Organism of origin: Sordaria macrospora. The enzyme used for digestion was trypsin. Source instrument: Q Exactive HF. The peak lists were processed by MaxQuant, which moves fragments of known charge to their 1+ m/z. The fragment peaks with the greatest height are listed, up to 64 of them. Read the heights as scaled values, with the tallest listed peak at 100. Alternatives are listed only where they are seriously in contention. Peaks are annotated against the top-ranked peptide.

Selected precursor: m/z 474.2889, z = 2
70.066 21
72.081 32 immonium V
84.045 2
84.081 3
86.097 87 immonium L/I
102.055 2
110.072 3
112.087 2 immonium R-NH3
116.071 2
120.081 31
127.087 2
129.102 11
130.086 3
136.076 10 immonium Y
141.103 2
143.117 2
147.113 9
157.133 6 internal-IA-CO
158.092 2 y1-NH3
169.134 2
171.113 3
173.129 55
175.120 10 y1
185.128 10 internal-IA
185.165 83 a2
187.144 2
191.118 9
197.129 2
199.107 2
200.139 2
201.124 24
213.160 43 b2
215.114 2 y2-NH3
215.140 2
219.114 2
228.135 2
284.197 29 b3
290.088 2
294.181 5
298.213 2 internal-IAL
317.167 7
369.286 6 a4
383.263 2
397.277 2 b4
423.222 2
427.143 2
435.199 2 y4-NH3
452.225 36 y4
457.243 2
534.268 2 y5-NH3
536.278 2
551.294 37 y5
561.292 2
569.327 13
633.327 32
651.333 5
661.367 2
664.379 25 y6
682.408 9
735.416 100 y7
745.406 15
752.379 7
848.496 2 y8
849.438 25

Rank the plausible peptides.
{"VIALVGYGR": "almost certain"}

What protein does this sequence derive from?
Glucoamylase (SMACR_06215, A0A8S8ZMJ2), residues 204 to 212.

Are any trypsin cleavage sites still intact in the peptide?
No, none.